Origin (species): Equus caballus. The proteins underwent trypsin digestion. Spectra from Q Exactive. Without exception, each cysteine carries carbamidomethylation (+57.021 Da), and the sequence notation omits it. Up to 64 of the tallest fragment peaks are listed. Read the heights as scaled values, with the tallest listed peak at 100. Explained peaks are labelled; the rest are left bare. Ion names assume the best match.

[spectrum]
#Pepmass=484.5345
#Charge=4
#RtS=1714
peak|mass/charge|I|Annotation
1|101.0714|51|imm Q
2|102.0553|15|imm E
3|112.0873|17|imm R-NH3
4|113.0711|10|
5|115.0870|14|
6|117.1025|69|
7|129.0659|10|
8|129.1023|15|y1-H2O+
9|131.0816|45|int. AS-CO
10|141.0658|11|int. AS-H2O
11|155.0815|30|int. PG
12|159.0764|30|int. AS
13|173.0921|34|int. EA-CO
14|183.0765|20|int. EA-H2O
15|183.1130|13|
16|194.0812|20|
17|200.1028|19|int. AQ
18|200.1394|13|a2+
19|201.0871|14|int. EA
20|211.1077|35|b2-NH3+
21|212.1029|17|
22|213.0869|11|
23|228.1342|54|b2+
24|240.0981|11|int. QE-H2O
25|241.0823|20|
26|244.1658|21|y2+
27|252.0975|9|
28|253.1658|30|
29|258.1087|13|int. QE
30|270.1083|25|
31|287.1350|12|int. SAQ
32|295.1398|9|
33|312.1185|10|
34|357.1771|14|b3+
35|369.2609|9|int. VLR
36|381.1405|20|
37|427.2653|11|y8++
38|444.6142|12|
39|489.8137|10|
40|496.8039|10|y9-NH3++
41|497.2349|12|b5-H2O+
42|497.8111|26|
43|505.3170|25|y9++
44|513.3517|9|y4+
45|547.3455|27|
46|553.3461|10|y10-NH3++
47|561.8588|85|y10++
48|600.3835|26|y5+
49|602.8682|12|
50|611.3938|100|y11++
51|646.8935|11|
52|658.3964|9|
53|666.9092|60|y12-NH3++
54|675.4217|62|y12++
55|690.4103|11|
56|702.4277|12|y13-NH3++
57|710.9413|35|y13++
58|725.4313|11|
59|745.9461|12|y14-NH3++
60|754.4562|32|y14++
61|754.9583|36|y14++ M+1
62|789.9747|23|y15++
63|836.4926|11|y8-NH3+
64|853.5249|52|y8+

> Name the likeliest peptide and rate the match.
VQEASAQVLRPGVSLRPK (confidence 99%)

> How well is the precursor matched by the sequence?
Since the calculated m/z is 484.5338, the error works out to +1.4 ppm.

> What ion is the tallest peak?
The ion at m/z 611.3938 is y11++, corresponding to the last 11 residues (VLRPGVSLRPK), charge 2+.

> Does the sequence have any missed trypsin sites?
Zero.